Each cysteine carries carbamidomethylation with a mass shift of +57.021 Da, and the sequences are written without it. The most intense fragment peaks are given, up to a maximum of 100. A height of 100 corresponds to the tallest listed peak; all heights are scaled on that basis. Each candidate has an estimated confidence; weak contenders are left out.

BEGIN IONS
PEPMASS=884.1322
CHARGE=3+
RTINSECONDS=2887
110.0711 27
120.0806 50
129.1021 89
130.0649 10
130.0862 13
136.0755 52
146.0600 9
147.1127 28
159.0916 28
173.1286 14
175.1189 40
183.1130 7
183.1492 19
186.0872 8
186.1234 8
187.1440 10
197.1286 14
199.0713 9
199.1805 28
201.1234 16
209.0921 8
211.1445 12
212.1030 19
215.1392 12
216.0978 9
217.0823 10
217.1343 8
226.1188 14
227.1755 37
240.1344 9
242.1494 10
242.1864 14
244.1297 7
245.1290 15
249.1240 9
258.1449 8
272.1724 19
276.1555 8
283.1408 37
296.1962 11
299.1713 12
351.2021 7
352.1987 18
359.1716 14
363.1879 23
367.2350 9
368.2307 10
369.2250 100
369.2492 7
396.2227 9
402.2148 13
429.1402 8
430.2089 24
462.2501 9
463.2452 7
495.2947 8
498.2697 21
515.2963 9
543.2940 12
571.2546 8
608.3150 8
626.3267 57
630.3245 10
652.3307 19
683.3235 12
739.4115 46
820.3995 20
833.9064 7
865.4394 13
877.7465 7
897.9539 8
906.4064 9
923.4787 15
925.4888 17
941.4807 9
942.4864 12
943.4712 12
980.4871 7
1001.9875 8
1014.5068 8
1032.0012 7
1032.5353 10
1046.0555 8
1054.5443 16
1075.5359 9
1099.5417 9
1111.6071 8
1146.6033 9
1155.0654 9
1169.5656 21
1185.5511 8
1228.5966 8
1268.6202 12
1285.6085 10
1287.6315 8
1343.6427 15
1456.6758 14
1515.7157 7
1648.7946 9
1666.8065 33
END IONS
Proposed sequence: FPNAIVTIKPINGGESFNVW[Trp->Kynurenin]VSEK, probability 0.90
PTMs: oxidation to kynurenine on W20; Monoisotopic mass: 2649.3803 Da; Share of listed intensity explained: 33%
Explained peaks: 120.0806 F immonium | 129.1021 y1-H2O | 130.0862 y1-NH3 | 147.1127 y1 | 159.0916 W immonium | 217.1343 a2 | 245.1290 b2 | 258.1449 y2-H2O | 276.1555 y2 | 283.1408 int. PNA | 299.1713 int. NAI | 359.1716 b3 | 363.1879 y3 | 396.2227 int. PNAI | 402.2148 a4 | 430.2089 b4 | 495.2947 int. PNAIV | 515.2963 a5 | 543.2940 b5 | 652.3307 y5 | 833.9064 y15 2+ | 865.4394 y7 | 897.9539 y16 2+ | 1099.5417 y9 | 1285.6085 y11 | 1456.6758 y13 | 1648.7946 y15-H2O | 1666.8065 y15

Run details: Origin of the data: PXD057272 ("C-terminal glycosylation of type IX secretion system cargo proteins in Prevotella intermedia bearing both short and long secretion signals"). The sample was sourced from Prevotella intermedia ATCC 25611 = DSM 20706. Recorded for this sample: strain: ATCC 25611; medium: brain-heart infusion and tryptic soy broth with hemin, vitamin K and cysteine; time: 24 h growth. The protease here was trypsin. Instrument | Orbitrap Fusion Lumos.